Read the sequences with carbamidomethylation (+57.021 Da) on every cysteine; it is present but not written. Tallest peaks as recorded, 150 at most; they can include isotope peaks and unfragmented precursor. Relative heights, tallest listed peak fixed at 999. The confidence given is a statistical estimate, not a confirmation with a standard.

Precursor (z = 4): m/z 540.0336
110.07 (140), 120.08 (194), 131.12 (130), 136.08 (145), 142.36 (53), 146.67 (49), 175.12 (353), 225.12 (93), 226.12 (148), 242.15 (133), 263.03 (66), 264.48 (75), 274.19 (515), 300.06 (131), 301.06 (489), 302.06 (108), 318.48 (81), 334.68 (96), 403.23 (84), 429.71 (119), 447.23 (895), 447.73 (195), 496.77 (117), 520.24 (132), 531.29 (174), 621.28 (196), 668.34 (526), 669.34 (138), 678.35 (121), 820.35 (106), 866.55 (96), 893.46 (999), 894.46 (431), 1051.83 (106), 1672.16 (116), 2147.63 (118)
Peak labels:
y1: 175.12
y2: 274.19
y3: 403.23
y4: 531.29
y5: 668.34
y5(2+): 334.68
y7: 893.46
y7(2+): 447.23
y8(2+): 496.77
b2: 242.15
b2-NH3: 225.12
int PQ: 226.12
immonium H: 110.07
y7(2+) iso1: 447.73
y5 iso1: 669.34
y7 iso1: 894.46
Peptide call: LQNAHTGLDLTVPQHQEVR selected as M+1
Conf.: fairly high
Modifications: none
Elemental formula: C92H150N30O30
Explained intensity: 66%
From protein: HCLS1-binding protein 3 (HS1BP3, Q53T59)
Protein's organism: Homo sapiens
Order not fixed by the main ion series: L1-Q2, N3-T11, P13-Q14

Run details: The sample derives from Homo sapiens. Proteins were digested with trypsin. Ions fragmented via HCD.